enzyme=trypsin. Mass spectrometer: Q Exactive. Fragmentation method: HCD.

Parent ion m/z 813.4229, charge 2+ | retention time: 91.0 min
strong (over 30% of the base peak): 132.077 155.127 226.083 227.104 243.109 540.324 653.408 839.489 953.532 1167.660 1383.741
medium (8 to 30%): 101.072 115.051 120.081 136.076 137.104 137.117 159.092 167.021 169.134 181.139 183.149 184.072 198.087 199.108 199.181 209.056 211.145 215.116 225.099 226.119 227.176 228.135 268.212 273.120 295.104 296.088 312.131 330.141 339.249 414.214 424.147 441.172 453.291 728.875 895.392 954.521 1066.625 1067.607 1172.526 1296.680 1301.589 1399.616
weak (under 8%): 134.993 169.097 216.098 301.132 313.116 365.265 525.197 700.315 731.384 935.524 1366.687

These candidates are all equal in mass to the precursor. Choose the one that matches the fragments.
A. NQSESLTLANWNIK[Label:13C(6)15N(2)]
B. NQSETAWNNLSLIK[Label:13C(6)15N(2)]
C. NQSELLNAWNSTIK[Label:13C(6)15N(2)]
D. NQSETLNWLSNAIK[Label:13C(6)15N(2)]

Candidate D.

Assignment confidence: confident, 99%
Peak annotations: 101.07 [immonium Q]; 137.12 [y1-H2O]; 155.13 [y1]; 159.09 [immonium W]; 198.09 [internal QS-H2O]; 215.12 [a2]; 216.10 [internal QS]; 225.10 [b2-H2O]; 226.08 [b2-NH3]; 228.14 [internal LN]; 243.11 [b2]; 268.21 [y2]; 273.12 [internal SNA]; 301.13 [internal NW]; 312.13 [b3-H2O]; 313.12 [b3-NH3]; 330.14 [b3]; 339.25 [y3]; 414.21 [internal LNW]; 441.17 [b4-H2O]; 453.29 [y4]; 540.32 [y5]; 653.41 [y6]; 839.49 [y7]; 935.52 [y8-H2O]; 953.53 [y8]; 1066.63 [y9]; 1167.66 [y10]; 1383.74 [y12]